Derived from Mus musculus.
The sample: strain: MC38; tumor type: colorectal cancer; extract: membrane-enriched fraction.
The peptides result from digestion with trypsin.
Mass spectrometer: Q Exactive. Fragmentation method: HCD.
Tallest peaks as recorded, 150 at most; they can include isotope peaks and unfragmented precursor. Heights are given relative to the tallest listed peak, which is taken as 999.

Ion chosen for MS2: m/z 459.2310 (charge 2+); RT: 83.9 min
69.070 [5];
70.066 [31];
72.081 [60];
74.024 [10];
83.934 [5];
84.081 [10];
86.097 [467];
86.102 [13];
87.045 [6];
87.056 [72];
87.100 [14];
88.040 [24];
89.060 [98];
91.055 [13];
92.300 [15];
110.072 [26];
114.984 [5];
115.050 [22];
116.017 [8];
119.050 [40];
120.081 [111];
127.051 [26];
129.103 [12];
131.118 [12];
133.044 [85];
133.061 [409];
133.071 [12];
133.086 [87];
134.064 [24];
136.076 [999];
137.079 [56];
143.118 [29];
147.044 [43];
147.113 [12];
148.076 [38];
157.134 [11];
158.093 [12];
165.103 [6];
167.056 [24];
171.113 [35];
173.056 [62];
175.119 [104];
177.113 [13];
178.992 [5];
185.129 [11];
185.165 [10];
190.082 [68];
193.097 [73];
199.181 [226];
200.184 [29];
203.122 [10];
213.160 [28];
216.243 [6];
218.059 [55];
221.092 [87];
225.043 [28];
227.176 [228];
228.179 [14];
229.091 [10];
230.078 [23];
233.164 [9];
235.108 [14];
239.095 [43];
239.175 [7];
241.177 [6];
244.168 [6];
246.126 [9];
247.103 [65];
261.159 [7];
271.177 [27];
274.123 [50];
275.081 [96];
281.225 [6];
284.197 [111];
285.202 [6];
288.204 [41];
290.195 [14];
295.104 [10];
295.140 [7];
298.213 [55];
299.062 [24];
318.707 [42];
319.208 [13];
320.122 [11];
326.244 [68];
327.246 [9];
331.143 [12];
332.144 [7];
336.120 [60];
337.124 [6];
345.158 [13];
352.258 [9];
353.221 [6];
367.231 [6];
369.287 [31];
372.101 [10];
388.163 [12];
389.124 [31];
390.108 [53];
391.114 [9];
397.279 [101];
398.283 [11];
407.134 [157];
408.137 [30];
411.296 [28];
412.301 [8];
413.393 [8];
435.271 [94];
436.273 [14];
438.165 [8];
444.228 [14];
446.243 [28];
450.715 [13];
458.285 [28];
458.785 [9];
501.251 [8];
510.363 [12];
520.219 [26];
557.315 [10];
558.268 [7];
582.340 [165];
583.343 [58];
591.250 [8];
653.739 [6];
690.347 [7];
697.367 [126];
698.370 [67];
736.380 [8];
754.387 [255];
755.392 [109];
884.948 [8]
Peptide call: YGDFFIR [99%]
Modifications: none
Calculated mass: 916.4443 Da
Cleavages seen: 6 of 6
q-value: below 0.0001
Observed mass: 916.447 Da
Residues the ladder does not order: none
Explained peaks: y1 at 175.119, y2 at 288.204, y3 at 435.271, y4 at 582.340, y5 at 697.367, y6 at 754.387, b2 at 221.092, b3 at 336.120, y1-NH3 at 158.093, y2-NH3 at 271.177, y6-H2O at 736.380, a2 at 193.097, prec-NH3^2 at 450.715, int GD at 173.056, int FI-CO at 233.164, int FI at 261.159, int GDF at 320.122, Imm-L/I at 86.097, Imm-D at 88.040, Imm-F at 120.081, Imm-Y at 136.076, Imm-Y isotope at 137.079, b3 isotope at 337.124, y3 isotope at 436.273, y4 isotope at 583.343, y5 isotope at 698.370, y6 isotope at 755.392